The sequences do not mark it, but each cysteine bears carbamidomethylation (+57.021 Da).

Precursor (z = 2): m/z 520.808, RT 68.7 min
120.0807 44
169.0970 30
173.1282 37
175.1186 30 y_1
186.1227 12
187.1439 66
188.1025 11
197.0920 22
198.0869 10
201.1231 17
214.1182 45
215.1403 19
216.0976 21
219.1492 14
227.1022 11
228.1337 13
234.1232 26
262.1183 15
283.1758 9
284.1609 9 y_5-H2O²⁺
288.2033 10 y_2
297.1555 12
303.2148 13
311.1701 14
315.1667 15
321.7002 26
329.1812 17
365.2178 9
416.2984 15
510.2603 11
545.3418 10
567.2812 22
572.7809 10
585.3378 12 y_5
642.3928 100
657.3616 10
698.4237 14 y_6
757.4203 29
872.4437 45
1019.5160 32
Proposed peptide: IGTALAEPLR 0.90
Monoisotopic mass: 1039.6026 Da; Matched intensity: 8%; Backbone bonds with an ion: 4 of 9; Measured neutral mass: 1039.601 Da
Probably mixed in: VNTINFDDPEKIR/3 at m/z 520.94, with b_2 = 214.1182 | b_3 = 315.1667 | y_3 = 416.2984 | y_4 = 545.3418 | y_5 = 642.3928 | y_6 = 757.4203 | y_7 = 872.4437 | y_8 = 1019.5160

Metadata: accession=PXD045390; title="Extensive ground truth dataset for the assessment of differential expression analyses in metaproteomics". The digestion used trypsin. Recorded with HCD fragmentation (instrument: Orbitrap Exploris 480).